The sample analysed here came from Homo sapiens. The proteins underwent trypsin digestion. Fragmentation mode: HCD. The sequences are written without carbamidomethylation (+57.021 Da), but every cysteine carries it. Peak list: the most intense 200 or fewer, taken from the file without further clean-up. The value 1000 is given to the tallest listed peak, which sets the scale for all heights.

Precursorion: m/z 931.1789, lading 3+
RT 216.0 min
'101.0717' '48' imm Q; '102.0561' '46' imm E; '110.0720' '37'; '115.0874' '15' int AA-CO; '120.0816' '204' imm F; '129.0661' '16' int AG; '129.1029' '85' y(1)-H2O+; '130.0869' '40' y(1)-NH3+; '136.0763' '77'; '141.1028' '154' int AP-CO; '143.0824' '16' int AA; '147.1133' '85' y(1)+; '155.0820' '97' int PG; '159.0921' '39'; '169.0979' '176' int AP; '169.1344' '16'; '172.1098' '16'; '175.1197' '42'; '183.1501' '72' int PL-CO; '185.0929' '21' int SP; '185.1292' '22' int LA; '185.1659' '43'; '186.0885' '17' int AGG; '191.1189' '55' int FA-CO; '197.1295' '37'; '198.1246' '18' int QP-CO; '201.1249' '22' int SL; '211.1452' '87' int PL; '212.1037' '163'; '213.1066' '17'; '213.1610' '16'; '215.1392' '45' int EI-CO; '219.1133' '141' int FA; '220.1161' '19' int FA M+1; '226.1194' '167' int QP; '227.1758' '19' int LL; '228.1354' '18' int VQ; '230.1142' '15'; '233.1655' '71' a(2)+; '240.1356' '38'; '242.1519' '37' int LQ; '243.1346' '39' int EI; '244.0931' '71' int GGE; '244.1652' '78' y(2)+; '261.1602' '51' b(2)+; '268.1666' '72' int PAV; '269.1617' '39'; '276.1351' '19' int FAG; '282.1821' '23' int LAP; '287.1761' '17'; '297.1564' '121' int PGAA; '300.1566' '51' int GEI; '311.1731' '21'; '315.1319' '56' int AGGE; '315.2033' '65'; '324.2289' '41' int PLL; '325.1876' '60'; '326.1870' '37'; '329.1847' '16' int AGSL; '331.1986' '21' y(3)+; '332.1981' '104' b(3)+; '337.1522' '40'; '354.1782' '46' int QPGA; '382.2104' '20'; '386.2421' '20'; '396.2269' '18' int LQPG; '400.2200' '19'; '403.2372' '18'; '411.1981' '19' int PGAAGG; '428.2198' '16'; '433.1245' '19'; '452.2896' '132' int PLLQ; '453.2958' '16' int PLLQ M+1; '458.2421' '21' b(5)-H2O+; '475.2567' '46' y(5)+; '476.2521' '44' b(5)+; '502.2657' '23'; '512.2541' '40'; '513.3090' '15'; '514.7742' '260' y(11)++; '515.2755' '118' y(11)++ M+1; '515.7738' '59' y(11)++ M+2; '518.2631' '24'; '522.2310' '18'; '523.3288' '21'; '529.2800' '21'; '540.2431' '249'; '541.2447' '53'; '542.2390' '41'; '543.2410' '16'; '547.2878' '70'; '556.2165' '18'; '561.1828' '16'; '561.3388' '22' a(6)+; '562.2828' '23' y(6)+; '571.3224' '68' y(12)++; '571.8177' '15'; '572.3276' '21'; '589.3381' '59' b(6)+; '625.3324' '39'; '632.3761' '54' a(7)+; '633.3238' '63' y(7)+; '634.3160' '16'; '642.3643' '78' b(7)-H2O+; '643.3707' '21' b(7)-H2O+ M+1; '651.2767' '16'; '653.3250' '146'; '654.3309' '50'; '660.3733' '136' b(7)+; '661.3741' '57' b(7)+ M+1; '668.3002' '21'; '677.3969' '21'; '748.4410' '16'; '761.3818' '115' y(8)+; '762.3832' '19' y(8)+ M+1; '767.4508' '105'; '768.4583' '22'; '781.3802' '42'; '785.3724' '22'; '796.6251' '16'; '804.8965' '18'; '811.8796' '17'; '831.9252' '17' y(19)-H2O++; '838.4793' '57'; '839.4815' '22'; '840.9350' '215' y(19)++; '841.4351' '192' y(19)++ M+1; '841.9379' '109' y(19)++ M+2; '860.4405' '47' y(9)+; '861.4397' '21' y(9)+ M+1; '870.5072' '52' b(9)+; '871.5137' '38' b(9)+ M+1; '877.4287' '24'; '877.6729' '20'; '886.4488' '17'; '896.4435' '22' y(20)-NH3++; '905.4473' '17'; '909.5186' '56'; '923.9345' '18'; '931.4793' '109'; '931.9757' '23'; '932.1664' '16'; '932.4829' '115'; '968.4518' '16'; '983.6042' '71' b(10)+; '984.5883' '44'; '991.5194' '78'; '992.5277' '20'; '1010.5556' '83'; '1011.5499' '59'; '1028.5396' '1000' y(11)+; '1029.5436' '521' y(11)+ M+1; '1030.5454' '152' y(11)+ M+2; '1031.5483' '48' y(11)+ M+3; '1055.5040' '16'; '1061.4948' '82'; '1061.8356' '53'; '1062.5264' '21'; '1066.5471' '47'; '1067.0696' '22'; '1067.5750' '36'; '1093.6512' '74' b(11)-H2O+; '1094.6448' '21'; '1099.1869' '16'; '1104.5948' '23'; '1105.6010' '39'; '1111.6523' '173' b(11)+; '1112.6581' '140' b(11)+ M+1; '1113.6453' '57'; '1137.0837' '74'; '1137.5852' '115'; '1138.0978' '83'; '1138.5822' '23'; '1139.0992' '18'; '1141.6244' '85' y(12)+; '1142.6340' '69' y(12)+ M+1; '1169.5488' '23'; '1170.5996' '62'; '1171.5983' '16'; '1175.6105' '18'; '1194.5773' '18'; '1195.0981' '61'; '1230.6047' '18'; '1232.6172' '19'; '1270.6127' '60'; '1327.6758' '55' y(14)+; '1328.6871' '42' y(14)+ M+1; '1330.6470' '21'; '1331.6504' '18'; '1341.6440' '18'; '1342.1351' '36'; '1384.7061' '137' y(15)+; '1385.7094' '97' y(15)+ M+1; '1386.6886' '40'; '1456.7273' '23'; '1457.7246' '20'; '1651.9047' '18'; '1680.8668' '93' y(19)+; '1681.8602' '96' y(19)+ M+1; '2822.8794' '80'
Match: LFAGSLAPLLQPGAAGGEIPAVQASSGSPK - near certain
Molecular formula: C125H203N33O39; Precursor error: +8.3 ppm; Matched intensity: 64%; Cleavages seen: 20 of 29; From protein: Transforming acidic coiled-coil-containing protein 2 (TACC2, O95359); Protein positions: 1286-1315; Residues whose order the peaks leave open: L1-F2, G4-S5, P8-L9, P12-A15, G17-E18, P20-A21, S26-G27